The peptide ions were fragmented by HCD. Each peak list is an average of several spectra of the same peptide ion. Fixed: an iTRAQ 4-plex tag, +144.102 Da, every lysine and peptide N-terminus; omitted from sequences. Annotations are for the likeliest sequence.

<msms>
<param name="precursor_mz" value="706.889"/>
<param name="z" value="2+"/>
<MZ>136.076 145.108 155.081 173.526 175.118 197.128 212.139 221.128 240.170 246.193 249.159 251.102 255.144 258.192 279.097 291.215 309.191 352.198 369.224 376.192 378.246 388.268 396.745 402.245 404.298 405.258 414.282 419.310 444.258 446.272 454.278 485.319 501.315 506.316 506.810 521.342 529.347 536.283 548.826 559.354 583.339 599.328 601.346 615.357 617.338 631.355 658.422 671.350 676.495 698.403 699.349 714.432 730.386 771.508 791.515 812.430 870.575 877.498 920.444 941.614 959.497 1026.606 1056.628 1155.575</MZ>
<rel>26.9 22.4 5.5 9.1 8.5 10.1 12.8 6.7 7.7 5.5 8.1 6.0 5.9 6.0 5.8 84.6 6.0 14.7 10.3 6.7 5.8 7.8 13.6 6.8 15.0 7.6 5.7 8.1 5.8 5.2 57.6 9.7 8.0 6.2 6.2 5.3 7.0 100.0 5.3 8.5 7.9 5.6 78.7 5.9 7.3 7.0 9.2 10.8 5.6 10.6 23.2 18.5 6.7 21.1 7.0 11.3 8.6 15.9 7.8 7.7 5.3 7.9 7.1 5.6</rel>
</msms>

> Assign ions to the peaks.
291.215 is y1 +K, 454.278 is y2 +Y, 601.346 is y3 +F, 714.432 is y4 +I, 877.498 is y5 +Y, 1155.575 is y7 +YD, 258.192 is b1 +L, 536.283 is b3 +YD, 699.349 is b4 +Y, 812.430 is b5 +I, 959.497 is b6 +F, 583.339 is y3-H2O, 671.350 is a4, 251.102 is int. YD-CO, 279.097 is int. YD, 136.076 is Imm-Y, 145.108 is intact tag

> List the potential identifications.
#1 LYDYIFYK (prob. 99%)

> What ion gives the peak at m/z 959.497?
You are looking at b6 at m/z 959.497, which corresponds to the first 6 residues (LYDYIF), charge 1+.

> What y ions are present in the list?
y1, y2, y3, y4, y5 and y7.